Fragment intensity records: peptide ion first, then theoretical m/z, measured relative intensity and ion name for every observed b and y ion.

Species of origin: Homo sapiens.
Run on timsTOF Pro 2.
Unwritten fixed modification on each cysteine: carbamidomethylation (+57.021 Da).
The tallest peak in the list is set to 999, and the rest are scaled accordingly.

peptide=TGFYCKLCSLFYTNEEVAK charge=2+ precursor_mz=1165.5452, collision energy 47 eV
757.334(229) [b6]
870.418(999) [b7]
953.457(479) [y8]
1100.526(208) [y9]
1460.673(291) [y12]

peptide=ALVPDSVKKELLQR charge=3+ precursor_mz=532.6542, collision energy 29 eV
284.197(300) [b3]
303.178(43) [y2]
416.262(232) [y3]
457.793(257) [y7(2+)]
507.327(264) [y8(2+)]
529.346(141) [y4]
550.843(206) [y9(2+)]
608.356(351) [y10(2+)]
656.883(999) [y11(2+)]
658.388(264) [y5]
706.417(159) [y12(2+)]
786.483(130) [y6]
914.578(174) [y7]
1013.647(134) [y8]
1100.679(43) [y9]
1215.706(177) [y10]
1312.758(40) [y11]

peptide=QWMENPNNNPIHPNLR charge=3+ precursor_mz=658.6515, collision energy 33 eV
318.682(203) [y5(2+)]
423.751(116) [y7(2+)]
446.186(280) [b3]
480.772(256) [y8(2+)]
499.299(999) [y4]
537.794(111) [y9(2+)]
594.815(48) [y10(2+)]
636.358(193) [y5]
643.342(319) [y11(2+)]
700.363(478) [y12(2+)]
749.442(193) [y6]
830.405(140) [y14(2+)]
846.494(261) [y7]
923.444(63) [y15(2+)]
960.537(48) [y8]
1074.580(121) [y9]
1188.623(63) [y10]
1285.676(97) [y11]

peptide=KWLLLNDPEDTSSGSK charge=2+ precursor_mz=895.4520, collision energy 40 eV
315.182(224) [b2]
541.350(999) [b4]
566.278(672) [y6]
654.434(775) [b5]
883.504(172) [b7]
907.400(207) [y9]
1136.470(810) [y11]
1249.554(431) [y12]
1362.638(172) [y13]
1475.722(172) [y14]

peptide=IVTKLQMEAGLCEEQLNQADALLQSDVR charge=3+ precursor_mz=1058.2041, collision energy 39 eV
274.187(190) [y2]
314.207(215) [b3]
389.214(173) [y3]
472.268(182) [b8(2+)]
476.246(537) [y4]
555.386(627) [b5]
604.305(669) [y5]
608.320(281) [y11(2+)]
665.341(206) [y12(2+)]
672.854(256) [b12(2+)]
683.445(322) [b6]
717.389(182) [y6]
721.884(198) [y13(2+)]
801.897(206) [b14(2+)]
814.486(215) [b7]
830.473(305) [y7]
865.926(396) [b15(2+)]
901.510(190) [y8]
914.955(355) [y16(2+)]
922.468(586) [b16(2+)]
943.528(330) [b8]
979.490(471) [b17(2+)]
994.971(182) [y17(2+)]
1014.565(363) [b9]
1016.537(520) [y9]
1043.519(545) [b18(2+)]
1051.513(182) [y18(2+)]
1079.038(198) [b19(2+)]
1080.024(619) [y19(2+)]
1087.574(570) [y10]
1115.542(363) [y20(2+)]
1136.551(91) [b20(2+)]
1172.070(999) [b21(2+)]
1180.063(182) [y21(2+)]
1184.671(223) [b11]
1215.633(380) [y11]
1228.612(322) [b22(2+)]
1285.154(429) [b23(2+)]
1309.613(297) [y23(2+)]
1329.676(405) [y12]
1344.701(83) [b12]
1349.183(512) [b24(2+)]
1392.699(206) [b25(2+)]
1450.212(83) [b26(2+)]
1473.744(83) [b13]
1480.726(215) [y26(2+)]

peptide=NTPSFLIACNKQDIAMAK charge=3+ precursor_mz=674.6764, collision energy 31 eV
349.190(164) [y3]
533.312(721) [y5]
589.786(430) [y10(2+)]
625.305(341) [y11(2+)]
648.339(519) [y6]
681.847(607) [y12(2+)]
687.845(480) [b12(2+)]
738.389(734) [y13(2+)]
776.397(619) [y7]
811.923(341) [y14(2+)]
855.439(721) [y15(2+)]
903.966(999) [y16(2+)]
904.492(468) [y8]
1178.566(341) [y10]
1249.603(569) [y11]
1362.687(126) [y12]

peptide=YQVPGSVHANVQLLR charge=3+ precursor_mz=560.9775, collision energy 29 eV
292.129(999) [b2]
475.780(688) [y8(2+)]
529.346(111) [y4]
645.867(710) [y12(2+)]
742.457(433) [y6]
813.494(322) [y7]
1049.621(111) [y9]
1193.675(222) [y11]

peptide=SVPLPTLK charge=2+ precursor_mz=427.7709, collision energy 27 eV
260.197(221) [y2]
361.245(360) [y3]
458.297(999) [y4]
571.381(325) [y5]
668.434(470) [y6]

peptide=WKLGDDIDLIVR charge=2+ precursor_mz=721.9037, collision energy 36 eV
274.187(280) [y2]
315.182(263) [b2]
387.271(105) [y3]
428.266(197) [b3]
485.287(44) [b4]
500.355(175) [y4]
600.314(101) [b5]
615.382(145) [y5]
715.341(175) [b6]
728.466(101) [y6]
843.493(228) [y7]
943.452(105) [b8]
958.520(320) [y8]
1015.542(622) [y9]
1128.626(999) [y10]
1169.620(61) [b10]
1256.721(219) [y11]
1268.688(53) [b11]

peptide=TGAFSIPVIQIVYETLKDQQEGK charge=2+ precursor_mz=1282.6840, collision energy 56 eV
461.235(932) [y4]
464.214(999) [b5]
577.298(222) [b6]
674.351(244) [b7]
773.419(955) [b8]
832.416(222) [y7]
1338.654(222) [y11]
1437.722(533) [y12]

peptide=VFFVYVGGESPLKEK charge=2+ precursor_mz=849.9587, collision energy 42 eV
247.144(544) [b2]
394.213(999) [b3]
404.250(136) [y3]
493.281(231) [b4]
517.334(462) [y4]
614.387(347) [y5]
656.344(313) [b5]
701.419(326) [y6]
755.413(177) [b6]
830.462(292) [y7]
887.483(136) [y8]
944.505(313) [y9]
1043.573(197) [y10]
1085.530(184) [b10]
1206.636(306) [y11]
1295.667(82) [b12]
1305.705(143) [y12]
1452.773(340) [y13]